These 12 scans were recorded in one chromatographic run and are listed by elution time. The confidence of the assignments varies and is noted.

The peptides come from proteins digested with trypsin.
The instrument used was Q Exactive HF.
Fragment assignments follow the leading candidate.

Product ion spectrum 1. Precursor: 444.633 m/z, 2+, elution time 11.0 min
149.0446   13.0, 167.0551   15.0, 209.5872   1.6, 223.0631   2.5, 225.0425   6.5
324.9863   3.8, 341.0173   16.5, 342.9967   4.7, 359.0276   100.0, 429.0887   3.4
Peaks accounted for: no assignments
Proposed sequence: no reliable match

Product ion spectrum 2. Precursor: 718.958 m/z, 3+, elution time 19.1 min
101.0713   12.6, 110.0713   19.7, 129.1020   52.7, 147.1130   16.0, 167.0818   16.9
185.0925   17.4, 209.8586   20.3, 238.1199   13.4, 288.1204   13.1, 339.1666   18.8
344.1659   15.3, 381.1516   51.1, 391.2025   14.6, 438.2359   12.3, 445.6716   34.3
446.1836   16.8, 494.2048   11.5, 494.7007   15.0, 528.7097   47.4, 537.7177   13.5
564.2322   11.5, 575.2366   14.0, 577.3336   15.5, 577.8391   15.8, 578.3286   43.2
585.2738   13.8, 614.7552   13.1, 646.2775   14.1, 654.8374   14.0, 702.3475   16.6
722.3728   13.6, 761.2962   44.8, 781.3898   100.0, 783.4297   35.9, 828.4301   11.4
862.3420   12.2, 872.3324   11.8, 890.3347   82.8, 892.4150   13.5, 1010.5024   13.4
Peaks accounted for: no assignments
Proposed sequence: not identified

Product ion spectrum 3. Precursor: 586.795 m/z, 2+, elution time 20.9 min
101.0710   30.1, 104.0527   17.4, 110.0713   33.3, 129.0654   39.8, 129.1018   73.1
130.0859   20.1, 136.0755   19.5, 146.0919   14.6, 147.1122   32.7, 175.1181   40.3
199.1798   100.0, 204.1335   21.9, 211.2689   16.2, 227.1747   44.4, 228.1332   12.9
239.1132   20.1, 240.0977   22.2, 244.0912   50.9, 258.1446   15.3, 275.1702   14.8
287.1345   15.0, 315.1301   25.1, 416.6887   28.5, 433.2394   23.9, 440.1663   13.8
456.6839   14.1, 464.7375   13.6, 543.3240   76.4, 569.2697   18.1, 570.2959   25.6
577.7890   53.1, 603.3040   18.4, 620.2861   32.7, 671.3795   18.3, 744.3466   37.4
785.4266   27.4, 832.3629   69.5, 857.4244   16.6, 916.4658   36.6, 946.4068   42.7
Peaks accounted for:
175.1181 → y1 +R
543.3240 → y5
671.3795 → y6 +Q
785.4266 → y7 +N
916.4658 → y8 +M
239.1132 → b2-H2O
240.0977 → b2-NH3
101.0710 → a1
577.7890 → precursor-H2O(2+)
104.0527 → immonium M
Proposed sequence: QQMNQPASIR (0.98)

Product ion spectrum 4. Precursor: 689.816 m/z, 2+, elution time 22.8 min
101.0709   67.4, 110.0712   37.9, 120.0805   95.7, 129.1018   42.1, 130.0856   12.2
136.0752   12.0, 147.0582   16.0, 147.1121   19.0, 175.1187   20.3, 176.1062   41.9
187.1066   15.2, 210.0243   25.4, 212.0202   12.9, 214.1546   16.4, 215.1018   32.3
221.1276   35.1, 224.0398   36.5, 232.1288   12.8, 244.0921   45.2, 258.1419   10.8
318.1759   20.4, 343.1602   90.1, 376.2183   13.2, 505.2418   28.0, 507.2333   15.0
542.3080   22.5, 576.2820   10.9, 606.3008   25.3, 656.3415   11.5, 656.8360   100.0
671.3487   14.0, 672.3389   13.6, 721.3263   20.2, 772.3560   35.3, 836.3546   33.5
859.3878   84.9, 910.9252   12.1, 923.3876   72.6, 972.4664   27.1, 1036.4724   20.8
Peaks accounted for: no assignments
Proposed sequence: unassigned

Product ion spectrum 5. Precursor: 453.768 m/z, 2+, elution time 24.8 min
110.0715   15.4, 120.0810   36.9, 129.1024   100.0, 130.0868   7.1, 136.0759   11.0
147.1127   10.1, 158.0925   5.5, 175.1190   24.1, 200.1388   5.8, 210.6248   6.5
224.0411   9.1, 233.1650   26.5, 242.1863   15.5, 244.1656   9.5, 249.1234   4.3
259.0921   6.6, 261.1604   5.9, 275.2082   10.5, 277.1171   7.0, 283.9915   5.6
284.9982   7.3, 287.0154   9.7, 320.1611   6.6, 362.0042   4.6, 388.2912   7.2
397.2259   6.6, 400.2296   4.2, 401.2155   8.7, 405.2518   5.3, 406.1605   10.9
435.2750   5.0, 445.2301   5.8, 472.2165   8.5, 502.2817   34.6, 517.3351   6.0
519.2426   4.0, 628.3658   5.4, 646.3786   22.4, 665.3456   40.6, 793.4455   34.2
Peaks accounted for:
147.1127 → y1 +K
275.2082 → y2 +K
388.2912 → y3 +L
517.3351 → y4 +E
646.3786 → y5 +E
793.4455 → y6 +F
397.2259 → y6(2+)
261.1604 → b2 +IF
519.2426 → b4 +EE
129.1024 → y1-H2O
130.0868 → y1-NH3
628.3658 → y5-H2O
233.1650 → a2
406.1605 → int(FEE)
120.0810 → immonium F
Proposed sequence: IFEELKK (0.65) or IFEEIKK (0.30)
The I/L forms fit the peaks equally well.

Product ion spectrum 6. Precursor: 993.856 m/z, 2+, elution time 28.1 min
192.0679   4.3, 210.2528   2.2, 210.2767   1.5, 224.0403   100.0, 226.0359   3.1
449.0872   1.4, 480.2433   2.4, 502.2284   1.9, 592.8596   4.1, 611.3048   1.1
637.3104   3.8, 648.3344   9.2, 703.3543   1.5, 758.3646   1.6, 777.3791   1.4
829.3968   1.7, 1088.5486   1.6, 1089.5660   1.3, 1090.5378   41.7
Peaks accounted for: no assignments
Proposed sequence: no reliable match

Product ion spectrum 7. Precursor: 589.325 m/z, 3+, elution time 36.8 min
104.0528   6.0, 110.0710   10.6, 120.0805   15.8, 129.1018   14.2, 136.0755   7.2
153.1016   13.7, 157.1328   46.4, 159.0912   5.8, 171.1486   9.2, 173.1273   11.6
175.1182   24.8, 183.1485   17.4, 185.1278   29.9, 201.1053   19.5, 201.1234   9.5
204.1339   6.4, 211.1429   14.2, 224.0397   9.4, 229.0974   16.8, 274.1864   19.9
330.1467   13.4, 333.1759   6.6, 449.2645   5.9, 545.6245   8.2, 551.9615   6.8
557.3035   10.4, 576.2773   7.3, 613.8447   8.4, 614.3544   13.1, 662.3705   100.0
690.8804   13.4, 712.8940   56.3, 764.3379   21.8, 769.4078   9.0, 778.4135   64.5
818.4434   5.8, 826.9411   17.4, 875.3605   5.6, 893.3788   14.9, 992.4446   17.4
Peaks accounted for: no assignments
Proposed sequence: no confident match
A peptide near this m/z would explain some peaks: AIVEGMGWEGK (2+, m/z 588.79): b2 185.1278, y2 204.1339, y3 333.1759, y5 576.2773, y7 764.3379, y8 893.3788, y9 992.4446

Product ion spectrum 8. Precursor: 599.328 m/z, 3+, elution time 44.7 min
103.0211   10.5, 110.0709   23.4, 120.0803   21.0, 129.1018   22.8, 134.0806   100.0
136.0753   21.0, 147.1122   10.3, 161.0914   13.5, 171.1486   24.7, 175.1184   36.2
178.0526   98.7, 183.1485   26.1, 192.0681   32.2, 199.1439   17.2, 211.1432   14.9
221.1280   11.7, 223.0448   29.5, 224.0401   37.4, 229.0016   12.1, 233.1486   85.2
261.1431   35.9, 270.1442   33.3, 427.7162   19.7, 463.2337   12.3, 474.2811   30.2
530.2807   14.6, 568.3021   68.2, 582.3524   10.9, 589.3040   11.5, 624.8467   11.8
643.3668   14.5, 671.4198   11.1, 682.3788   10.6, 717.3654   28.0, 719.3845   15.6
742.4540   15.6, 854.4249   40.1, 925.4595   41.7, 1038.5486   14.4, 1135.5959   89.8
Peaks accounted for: no assignments
Proposed sequence: none found

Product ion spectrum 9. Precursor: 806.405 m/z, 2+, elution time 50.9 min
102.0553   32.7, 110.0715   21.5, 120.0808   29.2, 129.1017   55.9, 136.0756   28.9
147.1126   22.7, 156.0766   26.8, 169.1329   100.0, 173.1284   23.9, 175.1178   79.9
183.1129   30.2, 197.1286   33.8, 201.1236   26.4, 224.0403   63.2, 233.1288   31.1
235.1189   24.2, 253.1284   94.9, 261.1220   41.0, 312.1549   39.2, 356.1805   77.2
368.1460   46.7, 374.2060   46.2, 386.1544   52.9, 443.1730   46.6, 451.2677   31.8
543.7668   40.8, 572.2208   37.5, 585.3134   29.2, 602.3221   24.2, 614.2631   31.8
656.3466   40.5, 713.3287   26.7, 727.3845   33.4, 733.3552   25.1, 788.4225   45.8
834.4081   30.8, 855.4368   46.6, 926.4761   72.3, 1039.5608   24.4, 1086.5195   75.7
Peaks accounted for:
175.1178 → y1 +R
585.3134 → y6
656.3466 → y7 +A
727.3845 → y8 +A
855.4368 → y9 +Q
926.4761 → y10 +A
1039.5608 → y11 +I
201.1236 → a2
102.0553 → immonium E
Proposed sequence: LDSAGEIAQAAGQAGPR (0.90)

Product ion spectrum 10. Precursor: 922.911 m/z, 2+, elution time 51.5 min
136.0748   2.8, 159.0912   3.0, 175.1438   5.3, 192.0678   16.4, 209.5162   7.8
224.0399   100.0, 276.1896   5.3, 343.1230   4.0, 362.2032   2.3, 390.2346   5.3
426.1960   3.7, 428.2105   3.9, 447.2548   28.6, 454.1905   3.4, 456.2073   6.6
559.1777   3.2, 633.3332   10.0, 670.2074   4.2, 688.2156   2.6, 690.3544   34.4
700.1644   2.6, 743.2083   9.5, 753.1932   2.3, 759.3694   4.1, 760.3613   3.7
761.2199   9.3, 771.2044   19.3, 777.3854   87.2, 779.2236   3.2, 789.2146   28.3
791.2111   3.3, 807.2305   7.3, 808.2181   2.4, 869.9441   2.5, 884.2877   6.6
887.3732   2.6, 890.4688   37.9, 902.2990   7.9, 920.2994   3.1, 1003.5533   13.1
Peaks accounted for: no assignments
Proposed sequence: unidentified

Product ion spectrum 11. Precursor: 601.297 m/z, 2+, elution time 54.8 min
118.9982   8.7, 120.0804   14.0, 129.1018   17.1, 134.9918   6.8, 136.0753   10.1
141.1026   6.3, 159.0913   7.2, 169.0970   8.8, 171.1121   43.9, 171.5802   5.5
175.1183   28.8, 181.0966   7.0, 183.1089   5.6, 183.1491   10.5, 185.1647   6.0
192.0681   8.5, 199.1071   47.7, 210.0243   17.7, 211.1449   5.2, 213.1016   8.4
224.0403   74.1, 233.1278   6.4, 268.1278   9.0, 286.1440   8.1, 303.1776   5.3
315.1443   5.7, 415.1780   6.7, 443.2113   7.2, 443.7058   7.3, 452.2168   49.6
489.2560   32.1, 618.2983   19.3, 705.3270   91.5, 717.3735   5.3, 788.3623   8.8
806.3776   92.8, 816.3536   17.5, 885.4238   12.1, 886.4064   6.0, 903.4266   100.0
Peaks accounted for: no assignments
Proposed sequence: none found

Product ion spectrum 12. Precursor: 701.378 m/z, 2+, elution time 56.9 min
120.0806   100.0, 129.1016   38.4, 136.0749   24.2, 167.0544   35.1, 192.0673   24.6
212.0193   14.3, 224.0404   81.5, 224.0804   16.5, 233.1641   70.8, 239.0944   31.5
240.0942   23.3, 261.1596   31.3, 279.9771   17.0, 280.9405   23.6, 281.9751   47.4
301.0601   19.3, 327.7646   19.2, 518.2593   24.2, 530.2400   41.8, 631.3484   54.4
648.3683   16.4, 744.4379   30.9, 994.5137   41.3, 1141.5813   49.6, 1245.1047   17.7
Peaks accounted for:
518.2593 → y4
631.3484 → y5 +L
744.4379 → y6 +L
994.5137 → y8 +SY
1141.5813 → y9 +F
261.1596 → b2 +LF
233.1641 → a2
120.0806 → immonium F
136.0749 → immonium Y
Proposed sequence: LFFSYLLQNTR (0.90)